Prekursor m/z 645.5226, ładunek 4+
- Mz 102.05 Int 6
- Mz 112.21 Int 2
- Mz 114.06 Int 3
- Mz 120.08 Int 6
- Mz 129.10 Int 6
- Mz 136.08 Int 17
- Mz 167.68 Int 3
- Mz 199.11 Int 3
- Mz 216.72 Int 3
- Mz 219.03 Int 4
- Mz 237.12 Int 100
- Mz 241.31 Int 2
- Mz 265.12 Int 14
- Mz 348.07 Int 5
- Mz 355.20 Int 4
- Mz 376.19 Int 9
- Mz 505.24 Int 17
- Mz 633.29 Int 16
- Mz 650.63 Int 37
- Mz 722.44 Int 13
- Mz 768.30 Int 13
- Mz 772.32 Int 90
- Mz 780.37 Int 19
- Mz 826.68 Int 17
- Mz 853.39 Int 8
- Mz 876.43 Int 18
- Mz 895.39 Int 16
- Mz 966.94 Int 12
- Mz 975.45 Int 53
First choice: TYC[+45.9877]SEPEKVDKDNEDFQESNR (confidence 90%)
Mods: methylthio (MMTS) blocking on C3 | Calculated mass: 2578.0588 Da | Taxon: Homo sapiens
Explained peaks:
376.19 y3
505.24 y4
633.29 y5
780.37 y6
895.39 y7
975.45 y16++
650.63 y16+++
772.32 y19+++
826.68 y20+++
265.12 b2
853.39 y14-H2O++
966.94 y16-NH3++
355.20 int. PEK
102.05 imm(E)
120.08 imm(F)
136.08 imm(Y)

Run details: Origin (species): Homo sapiens. Recorded for this sample: material: amniotic fluid. The proteins were cleaved with trypsin. The experiment used Orbitrap Exploris 480 as its mass spectrometer.